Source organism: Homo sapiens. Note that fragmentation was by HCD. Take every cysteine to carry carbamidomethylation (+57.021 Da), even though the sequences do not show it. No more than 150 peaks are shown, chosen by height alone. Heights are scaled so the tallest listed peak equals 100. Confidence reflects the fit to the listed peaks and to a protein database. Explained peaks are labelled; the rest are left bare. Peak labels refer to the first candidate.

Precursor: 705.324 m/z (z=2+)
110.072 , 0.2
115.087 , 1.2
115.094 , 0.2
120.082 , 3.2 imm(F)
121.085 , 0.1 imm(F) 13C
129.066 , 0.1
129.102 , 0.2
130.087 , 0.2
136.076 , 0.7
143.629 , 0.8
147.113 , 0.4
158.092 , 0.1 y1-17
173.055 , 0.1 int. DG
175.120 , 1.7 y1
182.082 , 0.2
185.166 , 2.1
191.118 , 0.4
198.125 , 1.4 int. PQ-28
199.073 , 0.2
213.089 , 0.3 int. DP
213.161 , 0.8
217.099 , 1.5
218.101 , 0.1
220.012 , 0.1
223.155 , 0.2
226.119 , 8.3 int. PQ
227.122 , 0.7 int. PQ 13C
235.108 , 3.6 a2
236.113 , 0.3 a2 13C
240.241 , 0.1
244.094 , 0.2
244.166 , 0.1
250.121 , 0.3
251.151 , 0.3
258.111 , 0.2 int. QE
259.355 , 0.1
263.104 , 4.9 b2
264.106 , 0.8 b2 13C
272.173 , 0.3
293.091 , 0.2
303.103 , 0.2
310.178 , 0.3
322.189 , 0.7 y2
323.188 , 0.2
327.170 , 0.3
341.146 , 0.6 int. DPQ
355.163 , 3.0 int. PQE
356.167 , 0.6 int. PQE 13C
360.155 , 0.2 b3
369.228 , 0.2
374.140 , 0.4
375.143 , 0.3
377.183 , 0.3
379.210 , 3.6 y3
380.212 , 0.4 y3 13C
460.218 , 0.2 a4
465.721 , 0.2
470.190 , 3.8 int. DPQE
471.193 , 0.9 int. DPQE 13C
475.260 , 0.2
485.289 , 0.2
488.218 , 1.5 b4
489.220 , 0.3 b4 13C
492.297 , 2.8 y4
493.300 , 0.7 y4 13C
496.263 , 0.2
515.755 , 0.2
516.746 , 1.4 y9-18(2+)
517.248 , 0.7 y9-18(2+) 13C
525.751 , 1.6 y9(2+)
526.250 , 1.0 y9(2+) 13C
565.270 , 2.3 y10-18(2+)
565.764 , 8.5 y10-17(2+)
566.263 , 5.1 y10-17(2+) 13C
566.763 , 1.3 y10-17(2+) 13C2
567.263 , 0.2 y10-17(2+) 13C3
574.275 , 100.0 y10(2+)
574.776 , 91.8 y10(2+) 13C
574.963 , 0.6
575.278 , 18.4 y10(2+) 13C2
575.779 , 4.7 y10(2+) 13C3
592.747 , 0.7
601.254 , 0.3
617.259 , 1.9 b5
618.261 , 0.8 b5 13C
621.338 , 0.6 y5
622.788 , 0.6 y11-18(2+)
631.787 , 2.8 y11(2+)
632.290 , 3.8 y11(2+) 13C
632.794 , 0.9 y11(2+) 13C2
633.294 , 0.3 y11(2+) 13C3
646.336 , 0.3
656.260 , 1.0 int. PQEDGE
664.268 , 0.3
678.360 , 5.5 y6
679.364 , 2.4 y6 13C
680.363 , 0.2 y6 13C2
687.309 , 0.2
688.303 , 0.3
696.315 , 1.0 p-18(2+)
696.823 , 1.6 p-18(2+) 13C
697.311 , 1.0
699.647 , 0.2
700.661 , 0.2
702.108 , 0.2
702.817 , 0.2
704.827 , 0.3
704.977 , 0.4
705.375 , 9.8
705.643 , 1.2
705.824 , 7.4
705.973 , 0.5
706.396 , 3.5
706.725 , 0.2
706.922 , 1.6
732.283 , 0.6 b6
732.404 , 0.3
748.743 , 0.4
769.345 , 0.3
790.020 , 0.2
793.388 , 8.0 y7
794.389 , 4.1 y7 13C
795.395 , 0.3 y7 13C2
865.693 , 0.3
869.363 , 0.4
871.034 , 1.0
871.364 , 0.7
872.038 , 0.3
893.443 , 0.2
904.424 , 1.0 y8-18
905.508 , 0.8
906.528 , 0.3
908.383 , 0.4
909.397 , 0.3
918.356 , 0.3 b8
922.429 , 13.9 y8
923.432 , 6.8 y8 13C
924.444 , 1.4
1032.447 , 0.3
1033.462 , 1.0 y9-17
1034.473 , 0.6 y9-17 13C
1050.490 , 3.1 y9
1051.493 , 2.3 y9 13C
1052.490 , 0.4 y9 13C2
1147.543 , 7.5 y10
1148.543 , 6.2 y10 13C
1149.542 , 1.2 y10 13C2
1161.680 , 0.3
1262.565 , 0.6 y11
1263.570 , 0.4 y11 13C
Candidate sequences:
1) FDPQEDGELGFR, probability 99%
Mods: none | Molecular formula: C62H88N16O22 | Theoretical neutral mass: 1408.6259 Da | Intensity explained: 88% | Source protein: Growth factor receptor-bound protein 2 (GRB2, P62993) | Organism: Homo sapiens | Measured neutral mass: 1408.633 Da | Order not fixed by the main ion series: none